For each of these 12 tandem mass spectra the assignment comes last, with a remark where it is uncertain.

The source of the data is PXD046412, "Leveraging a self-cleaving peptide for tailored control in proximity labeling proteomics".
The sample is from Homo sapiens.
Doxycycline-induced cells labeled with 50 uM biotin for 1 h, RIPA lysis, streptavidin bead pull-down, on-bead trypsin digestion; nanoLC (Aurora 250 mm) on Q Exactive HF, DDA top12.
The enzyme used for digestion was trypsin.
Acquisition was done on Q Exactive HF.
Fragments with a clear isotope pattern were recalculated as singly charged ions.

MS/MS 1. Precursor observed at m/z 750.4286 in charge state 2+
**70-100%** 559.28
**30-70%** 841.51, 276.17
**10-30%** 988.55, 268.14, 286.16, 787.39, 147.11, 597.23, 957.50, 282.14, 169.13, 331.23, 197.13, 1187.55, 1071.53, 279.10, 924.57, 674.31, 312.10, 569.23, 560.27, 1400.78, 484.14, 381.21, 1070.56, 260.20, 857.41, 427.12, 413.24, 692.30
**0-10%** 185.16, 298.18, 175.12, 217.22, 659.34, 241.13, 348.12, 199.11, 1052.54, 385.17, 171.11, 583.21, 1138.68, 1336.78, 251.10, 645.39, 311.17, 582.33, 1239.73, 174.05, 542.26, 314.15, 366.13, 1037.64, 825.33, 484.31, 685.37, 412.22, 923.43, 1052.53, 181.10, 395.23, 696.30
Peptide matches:
- VPTTLM[+15.9949]PVNTVALK: very strong
Matched intensity: 34%
Residues whose order the peaks leave open: T4-L5, P7-V8, N9-T10
Assignments:
841.51 → y8
988.55 → y9
147.11 → y1
169.13 → a2
331.23 → y3
197.13 → b2
560.27 → int(PTTLM[+15.9949])
1400.78 → y13
381.21 → b4-H2O
1070.56 → b10
260.20 → y2
413.24 → int(PTTL)
298.18 → b3
659.34 → b6
1052.54 → b10-H2O
1138.68 → y11-CH4SO
1336.78 → y13-CH4SO
645.39 → y6
311.17 → int(PVN)
582.33 → int(PVNTVA)
1239.73 → y12-CH4SO
412.22 → int(PVNT)

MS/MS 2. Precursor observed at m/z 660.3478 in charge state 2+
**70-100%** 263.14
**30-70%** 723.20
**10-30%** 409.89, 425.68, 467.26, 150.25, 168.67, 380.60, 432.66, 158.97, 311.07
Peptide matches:
- VYLRTPNWDR: weak
Assignments:
263.14 → b2

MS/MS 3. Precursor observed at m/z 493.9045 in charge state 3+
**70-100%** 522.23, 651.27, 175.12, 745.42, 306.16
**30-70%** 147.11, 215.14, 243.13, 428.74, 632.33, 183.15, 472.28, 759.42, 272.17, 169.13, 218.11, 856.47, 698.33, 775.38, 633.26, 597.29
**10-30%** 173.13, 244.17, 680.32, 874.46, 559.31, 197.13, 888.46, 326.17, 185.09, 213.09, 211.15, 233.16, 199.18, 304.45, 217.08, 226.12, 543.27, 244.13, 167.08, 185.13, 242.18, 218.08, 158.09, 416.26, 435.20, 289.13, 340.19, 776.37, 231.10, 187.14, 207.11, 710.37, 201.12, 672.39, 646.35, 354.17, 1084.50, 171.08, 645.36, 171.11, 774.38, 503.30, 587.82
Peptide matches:
- EELKDTLESEMR: strong
Matched intensity: 29%
Residues whose order the peaks leave open: E1-L7
Assignments:
522.23 → y4
651.27 → y5
175.12 → y1
306.16 → y2
218.11 → y3 2+
698.33 → b6-H2O
633.26 → y5-H2O
597.29 → b5-H2O
158.09 → y1-NH3
435.20 → y3
289.13 → y2-NH3
231.10 → a2
354.17 → b3-H2O

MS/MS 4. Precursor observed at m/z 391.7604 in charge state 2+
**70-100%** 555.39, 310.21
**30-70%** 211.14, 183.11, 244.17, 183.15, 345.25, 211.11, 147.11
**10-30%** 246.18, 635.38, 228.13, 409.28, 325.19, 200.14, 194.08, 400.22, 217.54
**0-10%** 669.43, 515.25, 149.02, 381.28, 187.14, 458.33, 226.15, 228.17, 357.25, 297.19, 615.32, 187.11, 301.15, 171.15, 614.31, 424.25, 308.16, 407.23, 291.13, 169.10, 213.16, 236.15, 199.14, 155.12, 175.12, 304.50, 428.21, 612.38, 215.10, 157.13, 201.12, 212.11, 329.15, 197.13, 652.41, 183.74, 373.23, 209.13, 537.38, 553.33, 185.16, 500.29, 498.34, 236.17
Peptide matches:
- LNPIVVK: very strong
Matched intensity: 51%
Residues whose order the peaks leave open: none
Assignments:
555.39 → y5
310.21 → int(PIV)
345.25 → y3
211.11 → b2-NH3
147.11 → y1
246.18 → y2
228.13 → b2
409.28 → int(PIVV)
325.19 → b3
200.14 → a2
669.43 → y6
458.33 → y4
228.17 → y2-H2O
297.19 → a3
424.25 → int(NPIV)
308.16 → b3-NH3

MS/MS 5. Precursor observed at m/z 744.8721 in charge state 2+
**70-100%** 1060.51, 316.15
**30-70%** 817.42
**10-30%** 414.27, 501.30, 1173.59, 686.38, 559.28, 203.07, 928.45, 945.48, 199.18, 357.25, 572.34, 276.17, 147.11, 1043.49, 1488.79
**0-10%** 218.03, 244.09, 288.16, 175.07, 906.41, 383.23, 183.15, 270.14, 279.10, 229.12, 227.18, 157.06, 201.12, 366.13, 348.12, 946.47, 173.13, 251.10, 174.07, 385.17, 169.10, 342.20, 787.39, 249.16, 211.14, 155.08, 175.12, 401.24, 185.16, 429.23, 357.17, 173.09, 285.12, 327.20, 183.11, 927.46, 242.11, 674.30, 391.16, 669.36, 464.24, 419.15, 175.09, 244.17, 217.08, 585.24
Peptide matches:
- SDLIDQMNASGPIK: very strong
Matched intensity: 75%
Residues whose order the peaks leave open: S1-D2, P12-I13
Assignments:
1060.51 → y10
316.15 → b3
817.42 → y8
414.27 → y4
501.30 → y5
1173.59 → y11
686.38 → y7
203.07 → b2
928.45 → y9-NH3
945.48 → y9
199.18 → int(LI-CO)
357.25 → y3
572.34 → y6
147.11 → y1
1043.49 → y10-NH3
244.09 → int(DQ)
288.16 → a3
175.07 → a2
183.15 → int(PI-CO)
229.12 → int(DL)
227.18 → int(LI)
201.12 → int(DL-CO)
342.20 → int(DLI)
211.14 → int(PI)
155.08 → int(GP)
401.24 → a4
429.23 → b4
357.17 → int(IDQ)
242.11 → int(SGP)
669.36 → y7-NH3
464.24 → y9-H2O 2+

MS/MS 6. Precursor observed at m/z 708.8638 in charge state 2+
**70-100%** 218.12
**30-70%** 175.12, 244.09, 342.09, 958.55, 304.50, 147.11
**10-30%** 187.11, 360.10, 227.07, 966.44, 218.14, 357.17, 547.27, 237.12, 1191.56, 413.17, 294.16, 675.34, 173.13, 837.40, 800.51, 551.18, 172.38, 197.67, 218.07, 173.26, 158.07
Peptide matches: no confident match

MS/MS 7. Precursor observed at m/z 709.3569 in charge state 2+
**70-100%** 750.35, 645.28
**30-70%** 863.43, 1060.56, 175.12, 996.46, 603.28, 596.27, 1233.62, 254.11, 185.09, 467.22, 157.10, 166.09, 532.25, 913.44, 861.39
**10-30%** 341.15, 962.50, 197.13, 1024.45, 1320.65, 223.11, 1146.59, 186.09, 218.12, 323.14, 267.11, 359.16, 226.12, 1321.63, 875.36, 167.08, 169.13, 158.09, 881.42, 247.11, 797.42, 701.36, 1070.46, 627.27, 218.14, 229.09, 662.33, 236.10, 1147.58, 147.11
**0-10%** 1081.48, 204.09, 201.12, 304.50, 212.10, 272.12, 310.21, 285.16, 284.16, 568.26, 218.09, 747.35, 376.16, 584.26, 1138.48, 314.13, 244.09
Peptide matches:
- PSSSPVIFAGGQDR: strong
Matched intensity: 48%
Residues whose order the peaks leave open: G10-D13
Assignments:
750.35 → y7
863.43 → y8
175.12 → y1
603.28 → y6
1233.62 → y12
254.11 → b3-H2O
185.09 → b2
157.10 → a2
532.25 → y5
341.15 → b4-H2O
962.50 → y9
197.13 → int(PV)
1320.65 → y13
1146.59 → y11
186.09 → int(GQ)
359.16 → b4
167.08 → b2-H2O
169.13 → int(PV-CO)
158.09 → y1-NH3
797.42 → b8-H2O
272.12 → b3
310.21 → int(PVI)
284.16 → int(SPV)
244.09 → int(QD)

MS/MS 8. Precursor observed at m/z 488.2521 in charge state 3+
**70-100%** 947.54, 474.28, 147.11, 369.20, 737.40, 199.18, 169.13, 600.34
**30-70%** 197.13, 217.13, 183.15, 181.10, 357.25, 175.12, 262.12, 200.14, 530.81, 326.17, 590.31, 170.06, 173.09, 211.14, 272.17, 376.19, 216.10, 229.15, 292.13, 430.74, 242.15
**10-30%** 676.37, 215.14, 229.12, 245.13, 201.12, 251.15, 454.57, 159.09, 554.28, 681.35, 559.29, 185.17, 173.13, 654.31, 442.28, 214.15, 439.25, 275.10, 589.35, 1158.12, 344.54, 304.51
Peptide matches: unknown

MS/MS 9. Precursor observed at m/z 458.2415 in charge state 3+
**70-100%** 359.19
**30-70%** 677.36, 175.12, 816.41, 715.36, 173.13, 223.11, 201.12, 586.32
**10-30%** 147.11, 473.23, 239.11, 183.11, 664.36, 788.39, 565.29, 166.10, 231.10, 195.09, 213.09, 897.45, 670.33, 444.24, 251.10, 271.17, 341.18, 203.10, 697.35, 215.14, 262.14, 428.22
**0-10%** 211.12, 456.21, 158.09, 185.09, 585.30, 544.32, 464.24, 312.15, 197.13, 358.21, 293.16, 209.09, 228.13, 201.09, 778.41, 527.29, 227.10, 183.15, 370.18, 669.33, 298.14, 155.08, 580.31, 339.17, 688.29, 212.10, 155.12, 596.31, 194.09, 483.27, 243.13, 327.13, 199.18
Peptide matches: unassigned

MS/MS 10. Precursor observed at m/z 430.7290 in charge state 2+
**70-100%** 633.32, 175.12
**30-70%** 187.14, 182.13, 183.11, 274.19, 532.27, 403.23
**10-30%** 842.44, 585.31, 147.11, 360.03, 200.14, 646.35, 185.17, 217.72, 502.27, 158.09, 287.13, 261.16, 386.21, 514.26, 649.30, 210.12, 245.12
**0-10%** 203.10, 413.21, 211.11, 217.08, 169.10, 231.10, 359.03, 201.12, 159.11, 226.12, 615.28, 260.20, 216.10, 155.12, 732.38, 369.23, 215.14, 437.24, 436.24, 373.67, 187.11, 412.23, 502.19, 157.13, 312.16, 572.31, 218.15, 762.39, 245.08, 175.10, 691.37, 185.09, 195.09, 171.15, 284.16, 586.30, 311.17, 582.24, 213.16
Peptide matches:
- QVTEEVR: very strong
Matched intensity: 34%
Residues whose order the peaks leave open: Q1-V2
Assignments:
633.32 → y5
175.12 → y1
274.19 → y2
532.27 → y4
403.23 → y3
200.14 → a2
158.09 → y1-NH3
210.12 → b2-H2O
211.11 → b2-NH3
312.16 → b3-NH3
311.17 → b3-H2O

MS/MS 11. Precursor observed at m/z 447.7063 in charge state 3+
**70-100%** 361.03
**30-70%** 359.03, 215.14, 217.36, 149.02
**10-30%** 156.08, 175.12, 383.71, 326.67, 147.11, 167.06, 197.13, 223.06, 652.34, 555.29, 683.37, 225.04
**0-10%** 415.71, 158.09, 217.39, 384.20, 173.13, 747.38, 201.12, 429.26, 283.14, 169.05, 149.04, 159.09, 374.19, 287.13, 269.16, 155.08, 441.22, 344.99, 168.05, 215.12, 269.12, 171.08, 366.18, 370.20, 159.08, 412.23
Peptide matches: unassigned

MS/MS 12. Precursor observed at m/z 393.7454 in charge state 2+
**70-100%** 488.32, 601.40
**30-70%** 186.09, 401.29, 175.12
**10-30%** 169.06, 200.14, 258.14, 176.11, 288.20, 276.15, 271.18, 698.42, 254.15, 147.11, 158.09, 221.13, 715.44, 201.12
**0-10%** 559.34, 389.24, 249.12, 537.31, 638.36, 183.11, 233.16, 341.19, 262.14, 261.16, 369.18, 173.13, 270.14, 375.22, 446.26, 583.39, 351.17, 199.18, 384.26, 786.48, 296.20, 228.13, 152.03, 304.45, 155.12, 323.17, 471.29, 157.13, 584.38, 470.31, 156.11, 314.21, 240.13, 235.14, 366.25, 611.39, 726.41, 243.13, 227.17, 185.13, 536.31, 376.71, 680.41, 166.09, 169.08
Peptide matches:
- ANLSLLR: very strong
Matched intensity: 68%
Residues whose order the peaks leave open: none
Assignments:
488.32 → y4
601.40 → y5
186.09 → b2
401.29 → y3
175.12 → y1
169.06 → b2-NH3
200.14 → int(NL-CO)
288.20 → y2
271.18 → a3
698.42 → y6-NH3
158.09 → a2
715.44 → y6
201.12 → int(LS)
183.11 → int(LS-H2O)
369.18 → b4-NH3
173.13 → int(LS-CO)
583.39 → y5-H2O
199.18 → int(LL-CO)
384.26 → y3-NH3
786.48 → precursor
296.20 → int(LSL-H2O)
228.13 → int(NL)
471.29 → y4-NH3
470.31 → y4-H2O
314.21 → int(LSL)
227.17 → int(LL)